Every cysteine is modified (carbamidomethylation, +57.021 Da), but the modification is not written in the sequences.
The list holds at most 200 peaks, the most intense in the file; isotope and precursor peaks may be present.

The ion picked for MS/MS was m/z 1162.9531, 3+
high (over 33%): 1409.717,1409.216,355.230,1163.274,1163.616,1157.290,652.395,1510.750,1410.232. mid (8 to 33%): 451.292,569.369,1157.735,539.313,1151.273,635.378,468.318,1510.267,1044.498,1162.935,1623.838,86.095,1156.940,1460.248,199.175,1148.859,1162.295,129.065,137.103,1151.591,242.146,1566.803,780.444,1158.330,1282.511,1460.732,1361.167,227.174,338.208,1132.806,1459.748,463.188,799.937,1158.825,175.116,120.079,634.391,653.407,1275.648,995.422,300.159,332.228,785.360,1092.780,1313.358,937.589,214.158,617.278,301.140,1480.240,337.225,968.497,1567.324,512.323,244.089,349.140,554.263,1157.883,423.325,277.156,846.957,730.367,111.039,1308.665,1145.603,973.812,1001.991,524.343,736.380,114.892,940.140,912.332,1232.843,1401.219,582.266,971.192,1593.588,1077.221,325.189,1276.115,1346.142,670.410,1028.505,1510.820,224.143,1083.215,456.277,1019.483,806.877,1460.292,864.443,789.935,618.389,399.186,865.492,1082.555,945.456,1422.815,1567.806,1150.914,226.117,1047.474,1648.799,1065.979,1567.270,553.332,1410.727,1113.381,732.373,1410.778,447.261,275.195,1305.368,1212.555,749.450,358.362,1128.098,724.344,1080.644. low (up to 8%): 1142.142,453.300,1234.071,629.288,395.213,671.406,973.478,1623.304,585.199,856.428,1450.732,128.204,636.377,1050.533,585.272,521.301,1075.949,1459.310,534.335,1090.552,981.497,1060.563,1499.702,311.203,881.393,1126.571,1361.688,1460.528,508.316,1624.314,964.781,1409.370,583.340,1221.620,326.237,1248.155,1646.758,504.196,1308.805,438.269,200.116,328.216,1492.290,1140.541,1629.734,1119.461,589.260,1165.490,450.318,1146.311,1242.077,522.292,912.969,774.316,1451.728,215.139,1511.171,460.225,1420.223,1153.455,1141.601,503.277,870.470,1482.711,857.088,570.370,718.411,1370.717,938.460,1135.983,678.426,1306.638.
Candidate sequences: {"QLLLTTPGLGEYISGAILFEETLYQSTTDGKK": "90%"}
Calculated mass: 3485.8181 Da; Mass error: +5.5 ppm; Explained intensity: 29%; Backbone bonds with an ion: 11 of 31; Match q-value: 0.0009; From protein: Fructose-bisphosphate aldolase (L484_025843, W9R2N5); Residues: 92-123
Fragment assignments:
| m/z | ion |
|---|---|
| 86.095 | immonium L/I |
| 120.079 | immonium F |
| 214.158 | a2+ |
| 224.143 | b2-H2O+ |
| 242.146 | b2+ |
| 325.189 | internal-PGLG |
| 332.228 | y3+ |
| 337.225 | b3-H2O+ |
| 338.208 | b3-NH3+ |
| 355.230 | b3+ |
| 447.261 | y4+ |
| 451.292 | b4-NH3+ |
| 468.318 | b4+ |
| 569.369 | b5+ |
| 570.370 | b5+ iso1 |
| 652.395 | b6-H2O+ |
| 670.410 | b6+ |
| 736.380 | y7+ |
| 749.450 | b7-H2O+ |
| 864.443 | y8+ |
| 937.589 | b9+ |
| 1156.940 | parent-H2O+++ |
| 1157.290 | parent-NH3+++ |
| 1275.648 | y23++ |
| 1409.216 | y26++ |
| 1409.717 | y26++ iso1 |
| 1450.732 | y27-H2O++ |
| 1459.748 | y27++ |
| 1460.248 | y27++ iso1 |
| 1482.711 | y13-NH3+ |
| 1499.702 | y13+ |
| 1510.267 | y28++ |
| 1566.803 | y29++ |
| 1629.734 | y14-NH3+ |

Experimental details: The sample originates from Morus alba. The enzyme used for digestion was trypsin. Spectra from 6550 iFunnel Q-TOF LC/MS, fragmentation method CID.